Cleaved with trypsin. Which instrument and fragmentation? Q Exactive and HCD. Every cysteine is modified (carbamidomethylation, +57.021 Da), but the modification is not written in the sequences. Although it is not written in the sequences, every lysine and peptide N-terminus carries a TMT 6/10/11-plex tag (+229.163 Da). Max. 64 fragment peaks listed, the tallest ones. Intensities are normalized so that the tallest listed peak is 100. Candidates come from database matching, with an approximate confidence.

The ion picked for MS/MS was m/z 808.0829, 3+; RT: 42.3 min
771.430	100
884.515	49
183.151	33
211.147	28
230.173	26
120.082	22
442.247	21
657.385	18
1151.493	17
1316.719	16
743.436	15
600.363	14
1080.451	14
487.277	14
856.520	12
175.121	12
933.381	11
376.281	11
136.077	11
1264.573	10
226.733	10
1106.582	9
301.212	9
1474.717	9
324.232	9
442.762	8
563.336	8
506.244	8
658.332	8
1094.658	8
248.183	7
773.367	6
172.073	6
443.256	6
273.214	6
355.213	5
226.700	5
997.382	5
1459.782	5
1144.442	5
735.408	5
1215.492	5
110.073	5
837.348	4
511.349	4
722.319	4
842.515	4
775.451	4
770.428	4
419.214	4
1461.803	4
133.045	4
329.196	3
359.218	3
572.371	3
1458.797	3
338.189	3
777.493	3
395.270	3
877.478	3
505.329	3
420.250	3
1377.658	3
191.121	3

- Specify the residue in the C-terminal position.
  Residue: arginine (R).

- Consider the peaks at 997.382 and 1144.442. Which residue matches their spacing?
  Taking the difference yields 147.060, in agreement with phenylalanine (F), residue mass 147.068.

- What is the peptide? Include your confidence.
  EGALGNIPIIAFCDTDSPM[Oxidation]R - 99%

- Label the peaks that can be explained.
  120.082 -> immonium F; 133.045 -> immonium C(cam); 172.073 -> int GN; 175.121 -> y1; 183.151 -> int IP-CO; 211.147 -> int IP; 230.173 -> cleaved tag; 324.232 -> int IPI; 355.213 -> y3-CH4SO; 359.218 -> b1; 395.270 -> int PIIA; 419.214 -> y3; 442.247 -> y4-CH4SO; 443.256 -> y4-CH4SO isotope; 487.277 -> b3; 506.244 -> y4; 572.371 -> a4; 600.363 -> b4; 657.385 -> b5; 658.332 -> y6-CH4SO; 722.319 -> y6; 743.436 -> a6; 771.430 -> b6; 837.348 -> y7; 856.520 -> a7; 884.515 -> b7; 933.381 -> y8-CH4SO; 997.382 -> y8; 1080.451 -> y9-CH4SO; 1094.658 -> b9; 1144.442 -> y9; 1151.493 -> y10-CH4SO; 1215.492 -> y10; 1264.573 -> y11-CH4SO; 1377.658 -> y12-CH4SO; 1474.717 -> y13-CH4SO

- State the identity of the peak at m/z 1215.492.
  m/z 1215.492 is identified as y10, representing the last 10 residues (AFCDTDSPMR), charge 1+.